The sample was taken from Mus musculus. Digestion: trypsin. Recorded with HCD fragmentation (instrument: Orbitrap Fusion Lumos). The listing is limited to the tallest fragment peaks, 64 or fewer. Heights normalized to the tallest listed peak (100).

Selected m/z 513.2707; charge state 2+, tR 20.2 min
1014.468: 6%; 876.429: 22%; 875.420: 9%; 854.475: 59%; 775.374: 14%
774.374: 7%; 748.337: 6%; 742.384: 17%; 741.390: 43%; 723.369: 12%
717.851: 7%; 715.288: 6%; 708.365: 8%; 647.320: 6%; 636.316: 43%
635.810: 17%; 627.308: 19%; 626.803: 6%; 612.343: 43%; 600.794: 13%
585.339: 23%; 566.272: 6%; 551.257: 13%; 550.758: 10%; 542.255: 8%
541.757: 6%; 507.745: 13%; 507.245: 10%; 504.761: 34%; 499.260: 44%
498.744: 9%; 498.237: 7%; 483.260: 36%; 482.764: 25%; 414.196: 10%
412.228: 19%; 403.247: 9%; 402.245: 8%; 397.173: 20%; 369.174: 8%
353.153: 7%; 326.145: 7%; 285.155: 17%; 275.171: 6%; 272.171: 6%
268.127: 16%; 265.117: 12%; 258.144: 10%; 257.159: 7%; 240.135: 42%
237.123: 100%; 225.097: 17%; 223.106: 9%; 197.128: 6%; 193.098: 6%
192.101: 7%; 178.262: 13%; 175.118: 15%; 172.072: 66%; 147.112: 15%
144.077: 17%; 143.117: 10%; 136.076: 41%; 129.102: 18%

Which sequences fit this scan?
(+43.01)-QLEISHQK
Est. probability: 85%
Lower-ranked matches: anything else (confidence 15%)

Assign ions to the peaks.
129.102: y1-H2O | 144.077: a1 | 147.112: y1 | 172.072: b1 | 257.159: a2 | 258.144: y2-NH3 | 268.127: b2-NH3 | 275.171: y2 | 285.155: b2 | 353.153: int(SHQ) | 397.173: b3-NH3 | 412.228: y3 | 414.196: b3 | 499.260: y4 | 504.761: precursor-NH3^2 | 612.343: y5 | 723.369: y6-H2O | 741.390: y6 | 854.475: y7